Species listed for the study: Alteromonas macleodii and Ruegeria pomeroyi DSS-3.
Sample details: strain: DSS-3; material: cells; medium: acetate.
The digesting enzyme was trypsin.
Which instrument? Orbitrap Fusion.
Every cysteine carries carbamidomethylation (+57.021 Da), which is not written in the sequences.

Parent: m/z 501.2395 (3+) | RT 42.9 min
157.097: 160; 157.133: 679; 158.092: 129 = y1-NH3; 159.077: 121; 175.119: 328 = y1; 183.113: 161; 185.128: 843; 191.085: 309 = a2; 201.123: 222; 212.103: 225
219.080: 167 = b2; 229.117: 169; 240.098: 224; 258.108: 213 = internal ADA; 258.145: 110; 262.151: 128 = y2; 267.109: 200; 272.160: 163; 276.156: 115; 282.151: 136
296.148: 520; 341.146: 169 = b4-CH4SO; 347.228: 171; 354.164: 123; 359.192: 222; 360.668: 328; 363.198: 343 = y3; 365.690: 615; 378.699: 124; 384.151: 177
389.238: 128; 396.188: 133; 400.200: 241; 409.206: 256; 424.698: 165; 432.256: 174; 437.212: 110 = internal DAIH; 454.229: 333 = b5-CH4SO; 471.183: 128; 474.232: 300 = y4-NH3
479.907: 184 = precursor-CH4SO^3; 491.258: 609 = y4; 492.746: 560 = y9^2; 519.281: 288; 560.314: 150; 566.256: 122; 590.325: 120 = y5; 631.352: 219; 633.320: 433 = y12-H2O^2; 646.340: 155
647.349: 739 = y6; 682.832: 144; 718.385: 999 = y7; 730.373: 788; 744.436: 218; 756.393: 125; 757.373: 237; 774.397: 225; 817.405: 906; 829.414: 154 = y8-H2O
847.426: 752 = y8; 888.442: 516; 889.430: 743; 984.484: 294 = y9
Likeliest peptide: M[Oxidation]ADAIHEAGVQTSR (99%)
Modifications: oxidation on M1
Molecular formula: C60H100N20O23S
Calculated monoisotopic mass: 1500.6991 Da
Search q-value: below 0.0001
From protein: DNA-directed RNA polymerase subunit beta' (rpoC, Q5LMQ6)
Location: 865-878
Order not fixed by the main ion series: M1-A2, D3-I5
Apparently also in the isolation window: LDQQELEK, 2+, precursor 501.76. Ions: b2 229.117, y2 276.156, y3 389.238, y5 646.340, y6 774.397, y7 889.430